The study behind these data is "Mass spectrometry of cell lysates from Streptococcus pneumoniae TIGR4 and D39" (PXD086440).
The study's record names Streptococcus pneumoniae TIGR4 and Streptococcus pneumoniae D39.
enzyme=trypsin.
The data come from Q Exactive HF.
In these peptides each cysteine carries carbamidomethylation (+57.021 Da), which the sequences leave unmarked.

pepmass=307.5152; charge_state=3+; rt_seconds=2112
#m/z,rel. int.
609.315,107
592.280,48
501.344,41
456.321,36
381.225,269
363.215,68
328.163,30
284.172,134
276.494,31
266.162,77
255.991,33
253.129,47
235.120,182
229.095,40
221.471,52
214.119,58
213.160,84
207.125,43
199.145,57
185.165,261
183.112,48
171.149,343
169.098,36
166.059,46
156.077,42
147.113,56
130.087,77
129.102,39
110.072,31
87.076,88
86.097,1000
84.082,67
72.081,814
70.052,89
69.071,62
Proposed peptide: IVVNNPHK
Estimated confidence: very high, 99%
Mods: none
Elemental formula: C41H69N13O11
Error: -0.2 ppm
Bonds covered: 5 of 7
Protein match: ATP-dependent 6-phosphofructokinase (pfkA, Q97RC6)
Organism: Streptococcus pneumoniae
Neutral mass: 919.524 Da
Explained peaks:
72.081 V immonium
84.082 K-NH3 immonium
86.097 L/I immonium
110.072 H immonium
129.102 y1-H2O
130.087 y1-NH3
147.113 y1
171.149 internal-VV-CO
185.165 a2
199.145 internal-VV
207.125 internal-PH-CO
213.160 b2
214.119 internal-VN
229.095 internal-NN
235.120 internal-PH
266.162 y2-H2O
284.172 y2
328.163 internal-VNN
363.215 y3-H2O
381.225 y3
592.280 y5-NH3
609.315 y5